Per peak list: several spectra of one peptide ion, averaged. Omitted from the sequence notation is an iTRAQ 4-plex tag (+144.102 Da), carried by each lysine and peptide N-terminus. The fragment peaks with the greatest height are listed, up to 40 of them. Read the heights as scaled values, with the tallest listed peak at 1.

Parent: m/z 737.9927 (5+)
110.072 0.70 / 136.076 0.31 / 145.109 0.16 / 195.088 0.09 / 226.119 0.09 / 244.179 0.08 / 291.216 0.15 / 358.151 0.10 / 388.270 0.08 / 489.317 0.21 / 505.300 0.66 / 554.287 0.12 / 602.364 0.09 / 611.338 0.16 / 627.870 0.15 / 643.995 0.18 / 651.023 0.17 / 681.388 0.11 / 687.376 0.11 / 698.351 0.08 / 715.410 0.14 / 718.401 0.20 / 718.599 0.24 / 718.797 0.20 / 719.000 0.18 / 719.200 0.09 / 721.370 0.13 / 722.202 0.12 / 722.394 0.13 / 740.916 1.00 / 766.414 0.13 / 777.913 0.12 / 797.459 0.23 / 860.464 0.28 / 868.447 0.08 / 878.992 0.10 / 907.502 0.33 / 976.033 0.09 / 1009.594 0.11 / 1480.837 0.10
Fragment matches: 110.072 H immonium, 136.076 Y immonium, 145.109 whole tag, 195.088 internal HG, 244.179 b1, 291.216 y1, 358.151 internal YHG, 489.317 y3, 505.300 b9-H3PO4^2+, 554.287 b9^2+, 602.364 b5, 627.870 y10^2+, 643.995 b17^3+, 651.023 y16^3+, 698.351 b18^3+, 715.410 y5, 718.401 parent-H3PO4^5+, 718.599 parent-H3PO4^5+ iso1, 718.797 parent-H3PO4^5+ iso2, 719.000 parent-H3PO4^5+ iso3, 721.370 b13-H2O^2+, 740.916 y12^2+, 777.913 b14-H2O^2+, 797.459 y13^2+, 860.464 y22^3+, 868.447 b15^2+, 878.992 y14^2+, 907.502 y15^2+, 976.033 y16^2+, 1009.594 b9-H3PO4, 1480.837 y12
Top hit: VASLSPART[Phospho]PPASLYHGYLPENGVLRPEPTK (fairly confident, 85%); or something unlisted (doubtful, 15%)
Modified residues: phosphorylation on T9; Matched intensity: 87%; Protein: Synaptopodin (Synpo, Q8CC35); Order not fixed by the main ion series: A2-S5, P6-T9, P10-Y15, P20-E21, N22-R26, P27-E28, P29-T30

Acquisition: Sampled organism(s): Mus musculus. Fragment ions were generated by HCD.